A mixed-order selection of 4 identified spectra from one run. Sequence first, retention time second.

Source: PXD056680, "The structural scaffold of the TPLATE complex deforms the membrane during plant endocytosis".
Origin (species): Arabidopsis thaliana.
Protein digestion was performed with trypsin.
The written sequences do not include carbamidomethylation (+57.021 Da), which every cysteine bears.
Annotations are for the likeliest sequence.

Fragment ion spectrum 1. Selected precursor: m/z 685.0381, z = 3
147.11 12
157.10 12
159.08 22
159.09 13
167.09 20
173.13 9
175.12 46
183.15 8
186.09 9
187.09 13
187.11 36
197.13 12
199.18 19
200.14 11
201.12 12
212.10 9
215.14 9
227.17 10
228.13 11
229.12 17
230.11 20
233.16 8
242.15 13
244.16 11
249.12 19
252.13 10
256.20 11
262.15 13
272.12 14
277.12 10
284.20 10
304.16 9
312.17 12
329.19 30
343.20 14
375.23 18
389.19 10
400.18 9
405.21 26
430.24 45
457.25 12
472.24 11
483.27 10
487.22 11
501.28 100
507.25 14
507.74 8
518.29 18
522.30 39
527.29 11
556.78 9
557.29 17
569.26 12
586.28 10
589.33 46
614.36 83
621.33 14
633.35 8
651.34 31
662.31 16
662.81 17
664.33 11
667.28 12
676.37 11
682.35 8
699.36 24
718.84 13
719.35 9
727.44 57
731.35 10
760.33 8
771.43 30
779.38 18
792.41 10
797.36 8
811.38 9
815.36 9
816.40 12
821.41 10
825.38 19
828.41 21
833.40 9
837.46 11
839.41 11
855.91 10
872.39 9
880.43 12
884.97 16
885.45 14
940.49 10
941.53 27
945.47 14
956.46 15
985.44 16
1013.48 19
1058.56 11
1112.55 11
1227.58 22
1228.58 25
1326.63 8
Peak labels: 175.12 is y1 +R | 329.19 is y3 +PG | 430.24 is y4 +T | 501.28 is y5 +A | 614.36 is y6 +I | 727.44 is y7 +L | 941.53 is y9 +DV | 230.11 is b2 +TQ | 343.20 is b3 +L | 472.24 is b4 +E | 586.28 is b5 +N | 699.36 is b6 +L | 828.41 is b7 +E | 956.46 is b8 +Q | 1013.48 is b9 +G | 1112.55 is b10 +V | 1227.58 is b11 +D | 1326.63 is b12 +V | 312.17 is y3-NH3 | 483.27 is y5-H2O | 212.10 is b2-H2O | 811.38 is b7-NH3 | 272.12 is int(GVD) | 1228.58 is b11 M+1
Candidate peptides:
* TQLENLEQGVDVLIATPGR (99%)
tR = 137.7 min

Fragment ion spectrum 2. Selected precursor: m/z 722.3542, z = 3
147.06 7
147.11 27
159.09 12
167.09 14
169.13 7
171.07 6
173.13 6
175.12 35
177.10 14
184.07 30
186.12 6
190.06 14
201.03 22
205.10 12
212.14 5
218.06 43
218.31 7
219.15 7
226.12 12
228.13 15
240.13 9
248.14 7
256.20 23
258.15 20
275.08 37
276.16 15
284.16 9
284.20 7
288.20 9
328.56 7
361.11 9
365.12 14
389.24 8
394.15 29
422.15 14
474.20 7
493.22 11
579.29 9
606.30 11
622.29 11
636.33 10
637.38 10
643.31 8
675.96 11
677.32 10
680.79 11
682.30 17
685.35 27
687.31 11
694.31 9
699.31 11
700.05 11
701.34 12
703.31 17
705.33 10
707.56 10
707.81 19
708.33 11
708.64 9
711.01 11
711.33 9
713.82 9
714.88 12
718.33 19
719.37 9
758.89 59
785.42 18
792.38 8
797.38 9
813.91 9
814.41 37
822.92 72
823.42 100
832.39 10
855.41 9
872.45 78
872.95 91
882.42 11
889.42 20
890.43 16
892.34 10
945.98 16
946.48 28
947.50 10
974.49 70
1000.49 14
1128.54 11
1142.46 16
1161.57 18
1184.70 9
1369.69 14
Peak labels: 147.11 is y1 +K | 276.16 is y2 +E | 389.24 is y3 +L | 1000.49 is y9 | 1369.69 is y12 +VNR | 685.35 is y12²⁺ | 758.89 is y13²⁺ +F | 822.92 is y14²⁺ +Q | 872.45 is y15²⁺ +V | 945.98 is y16²⁺ +F | 974.49 is y17²⁺ +G | 218.06 is b2 +GC | 275.08 is b3 +G | 422.15 is b4 +F | 258.15 is y2-H2O | 701.34 is y6-NH3 | 813.91 is y14-H2O²⁺ | 814.41 is y14-NH3²⁺ | 190.06 is a2 | 394.15 is a4 | 365.12 is int(CGF) | 823.42 is y14²⁺ M+1 | 872.95 is y15²⁺ M+1 | 946.48 is y16²⁺ M+1
Candidate peptides:
* GCGFVQFVNRPNAEEALEK (99%)
tR = 83.3 min

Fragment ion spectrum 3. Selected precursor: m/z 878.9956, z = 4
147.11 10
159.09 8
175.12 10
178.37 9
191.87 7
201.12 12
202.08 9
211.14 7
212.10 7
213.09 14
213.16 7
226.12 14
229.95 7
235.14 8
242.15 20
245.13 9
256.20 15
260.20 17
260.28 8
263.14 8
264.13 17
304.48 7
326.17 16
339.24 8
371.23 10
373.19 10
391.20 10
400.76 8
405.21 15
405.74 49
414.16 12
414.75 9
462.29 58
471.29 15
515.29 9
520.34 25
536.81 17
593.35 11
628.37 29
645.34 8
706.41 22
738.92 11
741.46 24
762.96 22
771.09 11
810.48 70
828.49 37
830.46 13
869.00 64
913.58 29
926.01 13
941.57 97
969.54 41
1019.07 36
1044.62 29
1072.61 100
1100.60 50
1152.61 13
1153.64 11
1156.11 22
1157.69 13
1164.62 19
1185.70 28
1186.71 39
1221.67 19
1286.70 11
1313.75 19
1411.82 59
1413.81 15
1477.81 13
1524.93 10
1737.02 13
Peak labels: 147.11 is y1 +K | 260.20 is y2 +L | 520.34 is y4 +FI | 1186.71 is y10 | 1411.82 is y12 +PQ | 706.41 is y12²⁺ | 1524.93 is y13 +L | 762.96 is y13²⁺ | 1737.02 is y15 +PD | 869.00 is y15²⁺ | 926.01 is y16²⁺ +N | 969.54 is y17²⁺ +S | 1019.07 is y18²⁺ +V | 1100.60 is y19²⁺ +Y | 1164.62 is y20²⁺ +Q | 1286.70 is y22²⁺ +MI | 515.29 is b5 | 628.37 is b6 +L | 741.46 is b7 +L | 371.23 is b7²⁺ | 828.49 is b8 +S | 414.75 is b8²⁺ | 941.57 is b9 +L | 471.29 is b9²⁺ | 1072.61 is b10 +M | 536.81 is b10²⁺ | 1185.70 is b11 +I | 593.35 is b11²⁺ | 1313.75 is b12 +Q | 738.92 is b13²⁺ +Y | 1156.11 is y20-NH3²⁺ | 810.48 is b8-H2O | 405.74 is b8-H2O²⁺ | 462.29 is b9-H2O²⁺ | 913.58 is a9 | 1044.62 is a10 | 201.12 is int(IS) | 202.08 is int(SN) | 211.14 is int(LP) | 212.10 is int(NP) | 213.09 is int(PD) | 226.12 is int(PQ) | 235.14 is int(YV-CO) | 242.15 is int(IQ) | 245.13 is int(LM) | 263.14 is int(YV) | 326.17 is int(PDL) | 373.19 is int(MIQ) | 405.21 is int(IQY) | 414.16 is int(SNPD)
Candidate peptides:
* RISGTLLSLMIQYVSNPDLPQPLKNVDFILK (99%)
tR = 166.8 min

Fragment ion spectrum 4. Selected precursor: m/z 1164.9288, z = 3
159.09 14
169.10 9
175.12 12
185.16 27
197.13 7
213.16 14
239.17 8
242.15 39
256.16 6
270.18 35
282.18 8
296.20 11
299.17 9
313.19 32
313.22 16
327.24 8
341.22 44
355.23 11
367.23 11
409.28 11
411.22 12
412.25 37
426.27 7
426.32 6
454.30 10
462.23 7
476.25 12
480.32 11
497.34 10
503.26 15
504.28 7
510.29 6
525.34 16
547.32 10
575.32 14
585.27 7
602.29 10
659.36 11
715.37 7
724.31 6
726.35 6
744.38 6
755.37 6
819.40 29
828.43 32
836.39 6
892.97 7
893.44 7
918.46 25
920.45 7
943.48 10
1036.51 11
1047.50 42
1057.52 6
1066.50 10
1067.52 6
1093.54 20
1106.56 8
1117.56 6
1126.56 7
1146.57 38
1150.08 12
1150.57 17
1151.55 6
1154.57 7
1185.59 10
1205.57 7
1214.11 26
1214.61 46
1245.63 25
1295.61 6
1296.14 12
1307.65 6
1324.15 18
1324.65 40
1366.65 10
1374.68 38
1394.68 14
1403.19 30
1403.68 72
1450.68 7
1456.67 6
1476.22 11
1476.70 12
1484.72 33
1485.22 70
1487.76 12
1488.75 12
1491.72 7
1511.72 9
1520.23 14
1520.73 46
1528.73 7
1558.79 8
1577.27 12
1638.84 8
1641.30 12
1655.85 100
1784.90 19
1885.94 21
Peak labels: 503.26 is y4 | 659.36 is y5 +R | 819.40 is y6 +C | 918.46 is y7 +V | 1047.50 is y8 +E | 1146.57 is y9 +V | 1245.63 is y10 +V | 1374.68 is y11 +E | 1487.76 is y12 +L | 744.38 is y12²⁺ | 1558.79 is y13 +A | 1655.85 is y14 +P | 828.43 is y14²⁺ | 1784.90 is y15 +E | 892.97 is y15²⁺ | 1885.94 is y16 +T | 943.48 is y16²⁺ | 1036.51 is y17²⁺ +W | 1093.54 is y18²⁺ +N | 1150.08 is y19²⁺ +L | 1185.59 is y20²⁺ +A | 1214.11 is y21²⁺ +G | 1324.15 is y23²⁺ +GY | 1403.19 is y25²⁺ +GT | 1484.72 is y26²⁺ +Y | 1520.23 is y27²⁺ +A | 213.16 is b2 +VI | 270.18 is b3 +G | 341.22 is b4 +A | 454.30 is b5 +L | 525.34 is b6 +A | 1638.84 is y14-NH3 | 1394.68 is y25-NH3²⁺ | 1476.22 is y26-NH3²⁺ | 1511.72 is y27-NH3²⁺ | 185.16 is a2 | 313.22 is a4 | 497.34 is a6 | 169.10 is int(PA) | 242.15 is int(IGA) | 256.16 is int(ALA) | 282.18 is int(PAL) | 299.17 is int(ALN) | 313.19 is int(GALA) | 355.23 is int(IGAL) | 411.22 is int(EPAL) | 510.29 is int(PALEV) | 159.09 is immonium W | 1214.61 is y21²⁺ M+1 | 1324.65 is y23²⁺ M+1 | 1403.68 is y25²⁺ M+1 | 1485.22 is y26²⁺ M+1 | 1520.73 is y27²⁺ M+1
Candidate peptides:
* VIGALAYGTGYGALNWTEPALEVVEVCRPCVK (99%)
tR = 154.1 min